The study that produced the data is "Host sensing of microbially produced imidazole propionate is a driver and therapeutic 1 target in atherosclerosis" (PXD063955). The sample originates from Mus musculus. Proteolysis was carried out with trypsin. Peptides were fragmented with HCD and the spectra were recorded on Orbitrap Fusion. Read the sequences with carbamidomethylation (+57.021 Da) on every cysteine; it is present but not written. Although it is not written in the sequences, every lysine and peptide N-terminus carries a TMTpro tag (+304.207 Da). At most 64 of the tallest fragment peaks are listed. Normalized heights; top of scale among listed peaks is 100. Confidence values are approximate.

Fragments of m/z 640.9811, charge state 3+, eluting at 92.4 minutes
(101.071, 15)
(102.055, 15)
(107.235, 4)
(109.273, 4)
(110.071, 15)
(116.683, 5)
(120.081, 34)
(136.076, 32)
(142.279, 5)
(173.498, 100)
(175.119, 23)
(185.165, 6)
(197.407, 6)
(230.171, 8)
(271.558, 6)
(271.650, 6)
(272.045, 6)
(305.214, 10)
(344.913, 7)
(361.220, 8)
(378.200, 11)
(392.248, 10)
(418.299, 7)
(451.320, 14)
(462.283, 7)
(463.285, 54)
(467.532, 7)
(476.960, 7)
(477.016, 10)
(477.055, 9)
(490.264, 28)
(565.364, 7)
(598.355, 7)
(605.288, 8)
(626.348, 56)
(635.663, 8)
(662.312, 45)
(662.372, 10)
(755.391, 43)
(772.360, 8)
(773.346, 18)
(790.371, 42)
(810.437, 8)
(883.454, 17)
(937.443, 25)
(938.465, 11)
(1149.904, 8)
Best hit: SAYEQTFQGDESVR [secure]
Modified residues: only the fixed ones | Monoisotopic mass: 1919.9186 Da | Error: +1.5 ppm | Bonds covered: 12 of 13 | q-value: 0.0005 | Protein: Prolow-density lipoprotein receptor-related protein 1 (Lrp1, Q91ZX7) | Residues: 3889-3902 | Organism: Mus musculus
Ion assignments: 175.119 y1 | 361.220 y3 | 490.264 y4 | 605.288 y5 | 662.312 y6 | 790.371 y7 | 937.443 y8 | 392.248 b1 | 463.285 b2 | 626.348 b3 | 755.391 b4 | 883.454 b5 | 772.360 y7-H2O | 773.346 y7-NH3 | 598.355 a3 | 101.071 immonium Q | 102.055 immonium E | 120.081 immonium F | 136.076 immonium Y | 305.214 tag ion